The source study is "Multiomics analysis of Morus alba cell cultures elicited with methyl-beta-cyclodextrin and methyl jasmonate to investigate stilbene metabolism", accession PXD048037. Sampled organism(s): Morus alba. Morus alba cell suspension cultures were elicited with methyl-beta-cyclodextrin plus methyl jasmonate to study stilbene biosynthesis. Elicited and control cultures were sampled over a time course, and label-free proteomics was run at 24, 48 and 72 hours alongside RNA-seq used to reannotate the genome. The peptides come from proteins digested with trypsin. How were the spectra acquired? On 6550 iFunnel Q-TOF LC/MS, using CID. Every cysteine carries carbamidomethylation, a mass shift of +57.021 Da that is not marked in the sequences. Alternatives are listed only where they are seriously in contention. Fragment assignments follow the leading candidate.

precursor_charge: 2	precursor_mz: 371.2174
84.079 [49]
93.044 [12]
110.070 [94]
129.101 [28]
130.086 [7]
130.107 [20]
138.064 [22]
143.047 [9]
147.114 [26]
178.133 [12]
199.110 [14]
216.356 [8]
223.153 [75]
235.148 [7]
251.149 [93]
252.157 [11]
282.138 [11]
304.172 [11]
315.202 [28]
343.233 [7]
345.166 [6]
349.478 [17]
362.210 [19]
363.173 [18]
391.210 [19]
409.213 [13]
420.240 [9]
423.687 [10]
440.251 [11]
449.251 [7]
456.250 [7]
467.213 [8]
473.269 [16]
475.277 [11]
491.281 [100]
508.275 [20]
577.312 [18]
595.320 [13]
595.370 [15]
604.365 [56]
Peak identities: y5 = 491.281 | immonium H = 110.070 | b2 = 251.149 | a2 = 223.153 | y6 = 604.365 | y1-H2O = 129.101 | y3-H2O = 315.202 | y1 = 147.114 | precursor-H2O²⁺ = 362.210 | b4-H2O = 391.210 | b6-H2O = 577.312 | y5-H2O = 473.269 | b4 = 409.213 | b6 = 595.320 | b3-H2O = 304.172 | y4 = 420.240 | y1-NH3 = 130.086
Ranking:
* HIASVSK, probability 0.98
Theoretical neutral mass: 740.4181 Da
Precursor error: +2.9 ppm
Intensity explained: 67%
Bond coverage: 5 of 6
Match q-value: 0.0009
From protein: Glyceraldehyde-3-phosphate dehydrogenase (L484_006727, W9RTC6)
Neutral mass: 740.420 Da
Peptide ends: one end was not made by the enzyme